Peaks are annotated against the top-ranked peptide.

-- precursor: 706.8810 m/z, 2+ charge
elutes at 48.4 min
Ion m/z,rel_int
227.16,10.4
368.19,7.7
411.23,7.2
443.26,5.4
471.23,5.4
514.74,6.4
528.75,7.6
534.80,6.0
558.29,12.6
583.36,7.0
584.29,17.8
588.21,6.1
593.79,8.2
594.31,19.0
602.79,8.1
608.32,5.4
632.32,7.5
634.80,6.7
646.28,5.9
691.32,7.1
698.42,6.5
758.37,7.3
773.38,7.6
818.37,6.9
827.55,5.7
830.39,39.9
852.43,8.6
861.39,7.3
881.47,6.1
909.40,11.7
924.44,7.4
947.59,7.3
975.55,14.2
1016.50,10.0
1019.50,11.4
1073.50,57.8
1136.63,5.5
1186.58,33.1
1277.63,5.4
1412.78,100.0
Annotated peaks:
* 411.23 = y3
* 528.75 = y9-NH3(2+)
* 558.29 = y4
* 583.36 = b5
* 593.79 = y10(2+)
* 773.38 = y6
* 830.39 = y7
* 1016.50 = y8
* 1073.50 = y9
* 1186.58 = y10
Interpretation: LLLGWGNTFTYK, confident, 99%
Modifications: none; Formula: C69H101N15O17; Calculated mass: 1411.7500 Da; Explained intensity: 36%; Bonds covered: 7 of 11; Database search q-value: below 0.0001; Protein match: SusC-like TonB-dependent receptor (Fjoh_3127, A5FF77); Protein positions: 857-868; Protein's organism: Flavobacterium johnsoniae; Precursor neutral mass: 1411.747 Da

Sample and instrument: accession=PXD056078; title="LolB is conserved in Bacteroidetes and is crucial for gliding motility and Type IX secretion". Species of origin: Flavobacterium johnsoniae. The peptides come from proteins digested with trypsin. The mass spectrometer used for acquisition was timsTOF Pro.